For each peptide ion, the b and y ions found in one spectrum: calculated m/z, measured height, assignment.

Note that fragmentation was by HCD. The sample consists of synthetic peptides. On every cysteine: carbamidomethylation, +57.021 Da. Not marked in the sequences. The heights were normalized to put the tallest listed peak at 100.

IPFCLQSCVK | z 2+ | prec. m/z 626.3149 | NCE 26
147.113,5.00 <y1>
211.144,7.00 <b2>
246.181,1.00 <y2>
358.213,48.00 <b3>
406.212,1.00 <y3>
493.244,5.00 <y4>
518.243,4.00 <b4>
521.246,5.00 <y8++>
569.773,100.00 <y9++>
621.302,6.00 <y5>
734.387,8.00 <y6>
759.386,2.00 <b6>
894.417,31.01 <y7>
1041.486,18.99 <y8>
1105.517,2.00 <b9>
1138.538,7.00 <y9>

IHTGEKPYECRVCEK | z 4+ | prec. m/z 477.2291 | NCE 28
147.113,5.00 <y1>
251.150,33.01 <b2>
268.131,1.00 <y4++>
352.198,4.00 <b3>
409.219,2.00 <b4>
414.186,34.01 <y9+++>
426.197,14.00 <y6++>
436.186,1.00 <y3>
456.885,2.00 <y10+++>
490.718,6.00 <y7++>
518.906,11.00 <y12+++>
528.261,1.00 <b9++>
535.254,3.00 <y4>
538.262,10.00 <b5>
544.254,1.00 <b13+++>
552.589,100.00 <y13+++>
572.250,16.00 <y8++>
587.268,7.00 <b14+++>
598.275,37.99 <y14+++>
620.776,68.99 <y9++>
666.357,3.00 <b6>
684.824,4.00 <y10++>
749.345,1.00 <y11++>
777.856,5.00 <y12++>
828.379,3.00 <y13++>
851.386,1.00 <y6>
980.429,1.00 <y7>

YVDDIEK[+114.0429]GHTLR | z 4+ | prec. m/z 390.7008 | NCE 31
175.119,25.00 <y1>
263.139,31.01 <b2>
263.658,8.00 <y4++>
288.203,18.01 <y2>
292.169,13.00 <y5++>
356.537,3.00 <y8+++>
378.166,13.00 <b3>
389.251,47.00 <y3>
413.238,43.99 <y6++>
477.759,36.01 <y7++>
493.193,30.00 <b4>
526.310,26.00 <y4>
534.301,23.00 <y8++>
583.331,100.00 <y5>
591.815,17.00 <y9++>
649.328,25.00 <y10++>
825.469,15.00 <y6>
954.512,13.00 <y7>

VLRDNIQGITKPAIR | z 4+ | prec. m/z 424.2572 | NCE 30
175.119,11.00 <y1>
213.160,2.00 <b2>
228.650,9.00 <y4++>
229.150,3.00 <y6+++>
288.203,3.00 <y2>
292.698,4.00 <y5++>
299.669,3.00 <b5++>
343.221,9.00 <y6++>
356.211,4.00 <b6++>
359.240,6.00 <y3>
369.261,1.00 <b3>
399.763,3.00 <y7++>
428.274,46.00 <y8++>
456.293,100.00 <y4>
484.288,24.00 <b4>
492.303,13.00 <y9++>
494.623,8.00 <y13+++>
532.318,21.00 <y14+++>
584.388,16.00 <y5>
598.331,73.00 <b5>
663.380,1.00 <y12++>
685.436,37.01 <y6>
711.415,18.01 <b6>
798.520,2.00 <y7>
839.473,2.00 <b7>
855.541,5.00 <y8>
896.495,2.00 <b8>